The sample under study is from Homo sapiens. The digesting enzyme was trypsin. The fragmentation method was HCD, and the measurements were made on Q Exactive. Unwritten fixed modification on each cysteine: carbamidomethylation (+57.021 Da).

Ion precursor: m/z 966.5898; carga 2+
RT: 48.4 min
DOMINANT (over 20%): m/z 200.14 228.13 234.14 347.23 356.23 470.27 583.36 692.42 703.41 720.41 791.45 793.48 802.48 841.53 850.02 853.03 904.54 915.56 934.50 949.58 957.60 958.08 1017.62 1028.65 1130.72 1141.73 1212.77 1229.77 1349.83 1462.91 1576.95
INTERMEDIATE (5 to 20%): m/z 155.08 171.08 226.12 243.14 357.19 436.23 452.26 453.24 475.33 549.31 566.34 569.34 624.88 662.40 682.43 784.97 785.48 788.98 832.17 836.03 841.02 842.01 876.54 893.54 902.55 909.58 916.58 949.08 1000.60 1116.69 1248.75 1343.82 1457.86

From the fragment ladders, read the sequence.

Converting the precursor at m/z 966.5898 (2+) to neutral mass gives 1931.165 Da.

y series, C-terminal end first, starting from the mass of water plus a proton (19.018):
y2 234.14: +215.12 = perhaps K + S (order unknown)
y3 347.23: +113.09 = L/I
y4 475.33: +128.10 = K
y6 703.41: +228.08 = perhaps M + P, or N + N (order unknown)
y7 802.48: +99.07 = V
y8 915.56: +113.08 = L/I
y9 1028.65: +113.09 = L/I
y10 1141.73: +113.08 = L/I
y11 1212.77: +71.04 = A
y12 1349.83: +137.06 = H
y13 1462.91: +113.08 = L/I
y14 1576.95: +114.04 = N
Last y ion to whole peptide (MH+): 355.22 = a gap, left open

b series, read from the N-terminus, starting from a proton (1.007):
b2 228.13: +227.12 = perhaps A + R, or L/I + N, or Q + V (order unknown)
b3 356.23: +128.10 = K
b4 470.27: +114.04 = N
b5 583.36: +113.09 = L/I
b6 720.41: +137.05 = H
b7 791.45: +71.04 = A
b8 904.54: +113.09 = L/I
b9 1017.62: +113.08 = L/I
b10 1130.72: +113.10 = L/I
b11 1229.77: +99.05 = V
b12 1343.82: +114.05 = N
b13 1457.86: +114.04 = N

That gives (227.12 Da)KNLHALLLVNNKL(215.12 Da); these steps do not settle the rest. Each L may be isoleucine.

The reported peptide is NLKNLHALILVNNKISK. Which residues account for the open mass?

- NL: calculated 227.127, observed 227.12
- SK: calculated 215.127, observed 215.12
Total: 1931.168 Da calculated, 1931.165 Da from the precursor.

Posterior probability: 0.99
Peak labels:
precursor-NH3^2 958.08
y11 1212.77
y12 1349.83
b9 1017.62
b15^2 850.02
b6 720.41
y8 915.56
b11 1229.77
y6 703.41
b4 470.27
b7 791.45
y10 1141.73
b5 583.36
a2 200.14
b8 904.54
y14 1576.95
y9 1028.65
y7 802.48
y15^2 853.03
b10 1130.72
b15-H2O^2+i 841.53
b14^2 793.48
y13 1462.91
b2 228.13
b3 356.23
y3 347.23
a6 692.42
y2 234.14
b16^2 893.54
b12 1343.82
b15-H2O^2 841.02
b14-NH3^2 784.97
y4 475.33
int(NNK) 357.19
int(KN) 243.14
b4-NH3 453.24
b9-NH3 1000.60
y14^2 788.98
b5-NH3 566.34
y16^2 909.58
b4-H2O 452.26
a8 876.54
b13 1457.86
int(NLHA) 436.23